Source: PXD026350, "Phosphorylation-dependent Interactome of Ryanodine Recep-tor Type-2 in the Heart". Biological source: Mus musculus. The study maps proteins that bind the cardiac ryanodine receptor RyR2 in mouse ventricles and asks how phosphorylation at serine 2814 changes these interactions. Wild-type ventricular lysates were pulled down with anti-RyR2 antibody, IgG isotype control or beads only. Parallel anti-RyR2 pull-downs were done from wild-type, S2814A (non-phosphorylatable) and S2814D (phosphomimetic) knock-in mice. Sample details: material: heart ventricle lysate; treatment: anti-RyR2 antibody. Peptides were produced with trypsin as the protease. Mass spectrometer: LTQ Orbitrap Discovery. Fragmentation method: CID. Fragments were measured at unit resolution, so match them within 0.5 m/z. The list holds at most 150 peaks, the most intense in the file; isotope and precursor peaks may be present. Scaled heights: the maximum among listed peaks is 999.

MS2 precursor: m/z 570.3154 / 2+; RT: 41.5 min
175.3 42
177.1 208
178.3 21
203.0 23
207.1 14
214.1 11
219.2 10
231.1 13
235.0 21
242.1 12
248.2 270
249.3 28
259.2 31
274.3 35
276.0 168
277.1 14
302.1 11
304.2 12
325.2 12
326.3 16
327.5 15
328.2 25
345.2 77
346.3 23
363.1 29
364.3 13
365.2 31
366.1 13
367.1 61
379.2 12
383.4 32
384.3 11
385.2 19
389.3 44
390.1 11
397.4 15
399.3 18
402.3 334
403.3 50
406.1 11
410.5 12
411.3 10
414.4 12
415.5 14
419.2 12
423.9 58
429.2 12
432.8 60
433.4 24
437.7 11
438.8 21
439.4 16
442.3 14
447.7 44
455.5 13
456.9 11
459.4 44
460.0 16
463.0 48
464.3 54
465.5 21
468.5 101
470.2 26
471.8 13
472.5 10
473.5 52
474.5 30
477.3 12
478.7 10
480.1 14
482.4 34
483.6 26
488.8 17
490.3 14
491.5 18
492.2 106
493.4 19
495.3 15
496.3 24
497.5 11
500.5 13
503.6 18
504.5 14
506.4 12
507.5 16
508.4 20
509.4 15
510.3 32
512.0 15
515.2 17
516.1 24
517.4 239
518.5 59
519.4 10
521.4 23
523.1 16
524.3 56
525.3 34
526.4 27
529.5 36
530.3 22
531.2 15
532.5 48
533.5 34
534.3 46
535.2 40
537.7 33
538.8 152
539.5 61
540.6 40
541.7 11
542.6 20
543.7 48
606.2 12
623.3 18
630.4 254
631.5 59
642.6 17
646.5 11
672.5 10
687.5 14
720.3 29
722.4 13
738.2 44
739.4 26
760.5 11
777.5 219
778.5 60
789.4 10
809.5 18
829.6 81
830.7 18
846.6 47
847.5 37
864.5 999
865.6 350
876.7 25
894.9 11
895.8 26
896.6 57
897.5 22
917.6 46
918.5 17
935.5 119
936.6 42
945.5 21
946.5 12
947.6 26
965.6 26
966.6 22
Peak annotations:
- y1, 175.3
- a1, 177.1
- a2, 248.2
- y2, 274.3
- b2, 276.0
- b3-H2O, 345.2
- y3, 402.3
- y3 isotope, 403.3
- y8(2+), 468.5
- b4-H2O, 492.2
- b4-H2O isotope, 493.4
- b4, 510.3
- y4, 517.4
- y4 isotope, 518.5
- y5, 630.4
- y5 isotope, 631.5
- b6-H2O, 720.3
- y6, 777.5
- y6 isotope, 778.5
- y7, 864.5
- y7 isotope, 865.6
- y8-H2O, 917.6
- y8, 935.5
- y8 isotope, 936.6
- b8-H2O, 947.6
- b8, 965.6
Leading candidate: [Carbamidomethyl]-FASFIDKVR
Estimated probability: 80%
Alternative assignments: none in contention
Neutral mass: 1138.616 Da